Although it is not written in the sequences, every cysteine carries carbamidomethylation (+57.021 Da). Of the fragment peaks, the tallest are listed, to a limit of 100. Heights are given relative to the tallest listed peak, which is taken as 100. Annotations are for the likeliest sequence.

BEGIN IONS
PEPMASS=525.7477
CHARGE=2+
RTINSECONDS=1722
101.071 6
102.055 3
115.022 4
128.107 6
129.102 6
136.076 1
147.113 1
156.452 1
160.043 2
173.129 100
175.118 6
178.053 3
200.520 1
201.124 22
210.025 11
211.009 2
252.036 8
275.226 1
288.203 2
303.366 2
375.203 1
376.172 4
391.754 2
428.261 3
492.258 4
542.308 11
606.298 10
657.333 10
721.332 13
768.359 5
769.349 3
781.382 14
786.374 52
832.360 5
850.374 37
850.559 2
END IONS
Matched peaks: 173.129 [a2], 786.374 [y7-CH4SO], 850.374 [y7], 201.124 [b2], 721.332 [y6], 542.308 [y5-CH4SO], 606.298 [y5], 657.333 [y6-CH4SO], 175.118 [y1], 832.360 [y7-H2O], 492.258 [y4], 102.055 [imm. E], 428.261 [y4-CH4SO], 288.203 [y2]
Candidate peptides:
1. TVEDNGM(+15.99)LR (99%)
Calculated monoisotopic mass: 1049.4812 Da | Precursor mass error: -0.3 ppm | Bonds covered: 6 of 8 | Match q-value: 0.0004 | Order taken from the database: T1-V2, G6-M7

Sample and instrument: The digesting enzyme was trypsin. The instrument in this experiment was Q Exactive; ions were fragmented by HCD.